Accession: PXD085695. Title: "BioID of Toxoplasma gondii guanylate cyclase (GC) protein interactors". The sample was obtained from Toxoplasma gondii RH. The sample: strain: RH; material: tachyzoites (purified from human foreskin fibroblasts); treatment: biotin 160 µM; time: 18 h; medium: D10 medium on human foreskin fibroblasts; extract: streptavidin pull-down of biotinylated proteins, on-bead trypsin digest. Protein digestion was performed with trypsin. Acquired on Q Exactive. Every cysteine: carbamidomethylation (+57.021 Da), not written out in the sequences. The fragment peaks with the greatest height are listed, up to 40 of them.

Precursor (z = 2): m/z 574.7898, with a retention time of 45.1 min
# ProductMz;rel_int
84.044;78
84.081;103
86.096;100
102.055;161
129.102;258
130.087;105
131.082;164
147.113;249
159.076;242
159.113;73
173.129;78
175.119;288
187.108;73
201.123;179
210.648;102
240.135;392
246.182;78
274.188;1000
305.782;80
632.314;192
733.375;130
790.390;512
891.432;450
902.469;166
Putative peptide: ASVTGTGWDVR
Confidence: 99%
Modified residues: none
Elemental formula: C49H77N15O17
Error: +2.5 ppm
Bonds covered: 6 of 10
Protein match: RNA helicase (BN1205_067220, B9PMM2)
Position in protein: 170-180
Organism: Toxoplasma gondii
Measured neutral mass: 1147.565 Da
Fragment assignments: {"175.119": "y1", "274.188": "y2", "632.314": "y5", "790.390": "y7", "891.432": "y8", "159.076": "b2", "240.135": "b3-H2O", "131.082": "a2", "159.113": "internal SV-CO", "173.129": "internal VT-CO", "187.108": "internal SV", "201.123": "internal VT"}